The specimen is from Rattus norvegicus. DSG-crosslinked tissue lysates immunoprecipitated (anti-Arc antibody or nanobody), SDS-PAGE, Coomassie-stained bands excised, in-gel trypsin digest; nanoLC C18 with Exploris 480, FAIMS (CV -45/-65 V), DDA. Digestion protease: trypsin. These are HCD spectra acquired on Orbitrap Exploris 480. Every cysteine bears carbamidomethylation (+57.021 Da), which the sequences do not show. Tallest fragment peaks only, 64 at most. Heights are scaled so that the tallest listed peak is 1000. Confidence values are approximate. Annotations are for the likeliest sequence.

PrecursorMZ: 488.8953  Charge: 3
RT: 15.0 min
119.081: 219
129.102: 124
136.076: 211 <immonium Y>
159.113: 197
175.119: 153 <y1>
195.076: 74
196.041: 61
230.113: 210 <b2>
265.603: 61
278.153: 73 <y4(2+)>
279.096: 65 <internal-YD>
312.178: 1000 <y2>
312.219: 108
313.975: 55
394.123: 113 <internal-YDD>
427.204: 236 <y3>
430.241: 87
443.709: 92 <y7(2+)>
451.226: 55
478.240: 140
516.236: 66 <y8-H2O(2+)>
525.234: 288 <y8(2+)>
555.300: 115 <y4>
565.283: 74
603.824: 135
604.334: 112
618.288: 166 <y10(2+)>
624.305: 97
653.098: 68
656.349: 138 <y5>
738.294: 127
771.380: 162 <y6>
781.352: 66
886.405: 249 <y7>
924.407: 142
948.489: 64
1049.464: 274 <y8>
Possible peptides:
1. TQSVYDDTKN(deam)HR - very strong
Elemental formula: C60H93N19O24 | Explained intensity: 64% | Bonds covered: 9 of 11 | Order not shown by the fragments: T1-Q2, S3-V4